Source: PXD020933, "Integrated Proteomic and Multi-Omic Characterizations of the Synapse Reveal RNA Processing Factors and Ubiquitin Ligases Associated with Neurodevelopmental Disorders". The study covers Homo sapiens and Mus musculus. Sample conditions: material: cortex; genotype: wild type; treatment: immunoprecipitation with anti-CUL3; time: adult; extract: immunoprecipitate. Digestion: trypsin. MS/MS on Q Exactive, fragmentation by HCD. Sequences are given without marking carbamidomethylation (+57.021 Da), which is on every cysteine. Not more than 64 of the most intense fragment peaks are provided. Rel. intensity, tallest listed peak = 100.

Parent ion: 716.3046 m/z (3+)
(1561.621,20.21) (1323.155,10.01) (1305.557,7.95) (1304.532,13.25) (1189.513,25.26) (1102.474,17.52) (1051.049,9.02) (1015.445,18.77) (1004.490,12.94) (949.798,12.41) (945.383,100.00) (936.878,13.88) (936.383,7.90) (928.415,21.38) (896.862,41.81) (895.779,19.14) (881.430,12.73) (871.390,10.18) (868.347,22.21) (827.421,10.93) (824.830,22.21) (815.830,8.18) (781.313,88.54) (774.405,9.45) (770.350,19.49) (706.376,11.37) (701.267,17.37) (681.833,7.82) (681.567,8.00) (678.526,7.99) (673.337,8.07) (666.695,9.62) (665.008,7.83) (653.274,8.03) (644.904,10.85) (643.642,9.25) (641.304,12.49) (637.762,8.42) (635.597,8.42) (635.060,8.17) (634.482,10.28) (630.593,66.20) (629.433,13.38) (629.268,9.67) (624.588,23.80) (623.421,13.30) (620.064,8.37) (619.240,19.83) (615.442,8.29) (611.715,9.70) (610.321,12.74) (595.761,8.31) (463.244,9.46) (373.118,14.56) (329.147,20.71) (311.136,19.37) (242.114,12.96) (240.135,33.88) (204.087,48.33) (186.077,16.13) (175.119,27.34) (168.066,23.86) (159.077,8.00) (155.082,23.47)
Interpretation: GTVPGSSPCDSSSGTCFCKR
Confidence: secure, 99%
PTMs: only the fixed ones; Elemental formula: C84H135N27O33S3; Monoisotopic mass: 2145.8878 Da; Precursor error: +2.0 ppm; Bonds covered: 16 of 19; Protein: Laminin subunit beta-2 (Lamb2, Q61292); Observed mass: 2145.892 Da
Ions assigned: int PG at 155.082, b2 at 159.077, y1 at 175.119, b3-H2O at 240.135, int PGS at 242.114, int PGSS at 329.147, int PCD at 373.118, y3 at 463.244, y4 at 610.321, y17+++ at 630.593, y5 at 770.350, y13++ at 781.313, y14-H2O++ at 815.830, y14++ at 824.830, y15++ at 868.347, y6 at 871.390, y16++ at 896.862, y7 at 928.415, y17-H2O++ at 936.383, y17-NH3++ at 936.878, y17++ at 945.383, y8 at 1015.445, y9 at 1102.474, y10 at 1189.513, y11 at 1304.532, y13 at 1561.621